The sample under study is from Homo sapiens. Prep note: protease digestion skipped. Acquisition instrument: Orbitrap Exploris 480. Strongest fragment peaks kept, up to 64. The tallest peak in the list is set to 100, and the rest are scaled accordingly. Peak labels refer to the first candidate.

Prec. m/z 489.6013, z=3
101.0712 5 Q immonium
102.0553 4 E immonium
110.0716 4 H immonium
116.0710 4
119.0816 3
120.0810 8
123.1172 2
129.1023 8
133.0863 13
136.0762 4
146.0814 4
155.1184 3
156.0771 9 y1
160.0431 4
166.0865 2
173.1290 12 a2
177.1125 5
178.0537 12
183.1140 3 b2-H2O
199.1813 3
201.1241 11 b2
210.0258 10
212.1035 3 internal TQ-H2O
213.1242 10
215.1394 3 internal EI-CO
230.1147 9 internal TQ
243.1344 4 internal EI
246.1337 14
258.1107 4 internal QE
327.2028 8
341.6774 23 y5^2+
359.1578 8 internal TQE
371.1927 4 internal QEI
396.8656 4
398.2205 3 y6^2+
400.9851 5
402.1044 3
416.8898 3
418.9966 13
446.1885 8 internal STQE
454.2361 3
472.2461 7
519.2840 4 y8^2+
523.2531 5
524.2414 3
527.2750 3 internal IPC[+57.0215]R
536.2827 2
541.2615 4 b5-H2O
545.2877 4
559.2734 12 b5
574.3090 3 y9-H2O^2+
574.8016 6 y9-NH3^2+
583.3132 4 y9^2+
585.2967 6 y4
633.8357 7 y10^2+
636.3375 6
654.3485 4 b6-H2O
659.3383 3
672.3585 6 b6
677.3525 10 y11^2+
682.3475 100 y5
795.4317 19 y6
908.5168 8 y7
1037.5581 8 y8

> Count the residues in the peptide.
Peptide length = 12 residues.

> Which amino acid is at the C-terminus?
Histidine (H)

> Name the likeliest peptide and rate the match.
* LSTQEIIPC[+57.0215]RIH [0.99]

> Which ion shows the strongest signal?
The ion at m/z 682.3475 is y5, corresponding to the last 5 residues (PCRIH), charge 1+.